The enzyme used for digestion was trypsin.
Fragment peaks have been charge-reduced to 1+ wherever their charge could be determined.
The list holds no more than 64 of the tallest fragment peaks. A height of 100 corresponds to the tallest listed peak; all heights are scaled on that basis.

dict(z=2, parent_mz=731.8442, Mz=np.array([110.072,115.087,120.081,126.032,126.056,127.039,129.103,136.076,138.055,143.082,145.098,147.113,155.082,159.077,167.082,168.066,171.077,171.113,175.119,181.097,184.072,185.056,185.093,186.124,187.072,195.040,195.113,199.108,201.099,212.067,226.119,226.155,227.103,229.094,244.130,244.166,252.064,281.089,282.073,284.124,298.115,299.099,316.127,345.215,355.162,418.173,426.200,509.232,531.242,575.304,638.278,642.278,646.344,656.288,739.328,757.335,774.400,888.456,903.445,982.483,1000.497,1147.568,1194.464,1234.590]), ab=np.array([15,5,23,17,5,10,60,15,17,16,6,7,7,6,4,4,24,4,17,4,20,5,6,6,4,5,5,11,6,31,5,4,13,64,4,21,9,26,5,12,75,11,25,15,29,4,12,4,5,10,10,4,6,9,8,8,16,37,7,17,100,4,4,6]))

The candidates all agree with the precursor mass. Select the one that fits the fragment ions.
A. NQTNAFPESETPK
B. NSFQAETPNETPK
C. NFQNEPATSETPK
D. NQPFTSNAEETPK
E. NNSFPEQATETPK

The answer is E. Count the b and y ions that match: 3 for A, 3 for B, 3 for C, 3 for D and 12 for E.

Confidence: confident
Annotation:
1000.497 → y(9)
298.115 → b(3)-H2O
229.094 → b(2)
129.103 → y(1)-H2O
212.067 → b(2)-NH3
355.162 → PEQ internal
316.127 → b(3)
120.081 → F immonium
244.166 → y(2)
982.483 → y(9)-H2O
774.400 → y(7)
345.215 → y(3)
227.103 → PE internal
426.200 → PEQA internal
299.099 → b(3)-NH3
199.108 → TP internal
575.304 → y(5)
656.288 → PEQATE internal
903.445 → y(8)
147.113 → y(1)
646.344 → y(6)
1234.590 → y(11)
201.099 → a(2)
181.097 → TP-H2O internal
1147.568 → y(10)
226.155 → y(2)-H2O
171.113 → TP-CO internal